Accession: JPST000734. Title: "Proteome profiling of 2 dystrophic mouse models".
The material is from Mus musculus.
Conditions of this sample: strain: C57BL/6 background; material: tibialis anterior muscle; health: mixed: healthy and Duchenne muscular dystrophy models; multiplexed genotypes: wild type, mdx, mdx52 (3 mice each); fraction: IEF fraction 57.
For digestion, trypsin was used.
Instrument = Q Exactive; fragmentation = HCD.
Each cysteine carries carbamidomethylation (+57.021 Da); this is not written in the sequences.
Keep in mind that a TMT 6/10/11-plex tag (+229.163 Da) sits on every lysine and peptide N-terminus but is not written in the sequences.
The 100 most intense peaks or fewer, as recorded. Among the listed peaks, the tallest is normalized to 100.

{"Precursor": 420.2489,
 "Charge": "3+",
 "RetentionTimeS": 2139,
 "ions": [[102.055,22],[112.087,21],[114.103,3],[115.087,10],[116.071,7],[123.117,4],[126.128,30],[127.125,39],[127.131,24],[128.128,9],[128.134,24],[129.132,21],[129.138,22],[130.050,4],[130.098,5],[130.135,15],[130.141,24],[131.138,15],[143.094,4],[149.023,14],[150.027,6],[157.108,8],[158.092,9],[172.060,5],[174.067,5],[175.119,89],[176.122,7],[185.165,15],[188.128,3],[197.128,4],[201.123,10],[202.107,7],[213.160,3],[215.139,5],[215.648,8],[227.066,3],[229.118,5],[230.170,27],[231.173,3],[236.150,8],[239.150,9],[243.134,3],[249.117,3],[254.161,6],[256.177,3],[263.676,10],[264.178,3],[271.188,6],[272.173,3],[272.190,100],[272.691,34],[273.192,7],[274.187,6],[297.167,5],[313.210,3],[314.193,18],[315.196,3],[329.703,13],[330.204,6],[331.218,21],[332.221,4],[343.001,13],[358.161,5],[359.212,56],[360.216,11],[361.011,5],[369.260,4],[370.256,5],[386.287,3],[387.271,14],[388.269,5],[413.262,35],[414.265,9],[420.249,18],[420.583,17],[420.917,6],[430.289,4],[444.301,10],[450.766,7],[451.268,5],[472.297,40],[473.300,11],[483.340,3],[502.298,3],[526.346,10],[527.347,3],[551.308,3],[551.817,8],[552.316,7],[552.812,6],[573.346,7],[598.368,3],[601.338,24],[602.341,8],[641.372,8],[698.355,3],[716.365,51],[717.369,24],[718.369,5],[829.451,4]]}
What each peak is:
| m/z | ion |
|---|---|
| 175.119 | y1 +R |
| 331.218 | y2 +R |
| 430.289 | y3 +V |
| 215.648 | y3++ |
| 272.190 | y4++ +L |
| 329.703 | y5++ +D |
| 450.766 | y7++ +LE |
| 359.212 | b1 +E |
| 472.297 | b2 +L |
| 601.338 | b3 +E |
| 716.365 | b4 +D |
| 829.451 | b5 +L |
| 157.108 | y1-H2O |
| 158.092 | y1-NH3 |
| 313.210 | y2-H2O |
| 314.193 | y2-NH3 |
| 413.262 | y3-NH3 |
| 526.346 | y4-NH3 |
| 263.676 | y4-NH3++ |
| 641.372 | y5-NH3 |
| 698.355 | b4-H2O |
| 444.301 | a2 |
| 573.346 | a3 |
| 420.249 | p+++ |
| 185.165 | internal-LV-CO |
| 201.123 | internal-DL-CO |
| 213.160 | internal-LV |
| 215.139 | internal-LE-CO |
| 229.118 | internal-DL |
| 243.134 | internal-LE |
| 256.177 | internal-VR |
| 358.161 | internal-LED |
| 369.260 | internal-LVR |
| 102.055 | immonium E |
| 112.087 | immonium R-NH3 |
| 230.170 | intact tag |
| 126.128 | reporter |
| 127.125 | reporter |
| 127.131 | reporter |
| 128.128 | reporter |
| 128.134 | reporter |
| 129.132 | reporter |
| 129.138 | reporter |
| 130.135 | reporter |
| 130.141 | reporter |
| 131.138 | reporter |
| 176.122 | y1 isotope |
| 231.173 | intact tag isotope |
| 264.178 | y4-NH3++ isotope |
| 272.691 | y4++ isotope |
| 273.192 | y4++ 2nd isotope |
| 315.196 | y2-NH3 isotope |
| 330.204 | y5++ isotope |
| 332.221 | y2 isotope |
| 360.216 | b1 isotope |
| 414.265 | y3-NH3 isotope |
| 420.583 | p+++ isotope |
| 420.917 | p+++ 2nd isotope |
| 451.268 | y7++ isotope |
| 473.300 | b2 isotope |
| 527.347 | y4-NH3 isotope |
| 602.341 | b3 isotope |
| 717.369 | b4 isotope |
| 718.369 | b4 2nd isotope |
Assignment: ELEDLVRR
How sure: very strong, 99%
Alternatives: none
PTMs: only the fixed ones
Chemical formula: C51[13C]4H96N15[15N]O17
Calculated monoisotopic mass: 1257.7244 Da
Intensity explained: 84%
Backbone bonds with an ion: 7 of 7
Protein's organism: Mus musculus
Residues whose order the peaks leave open: none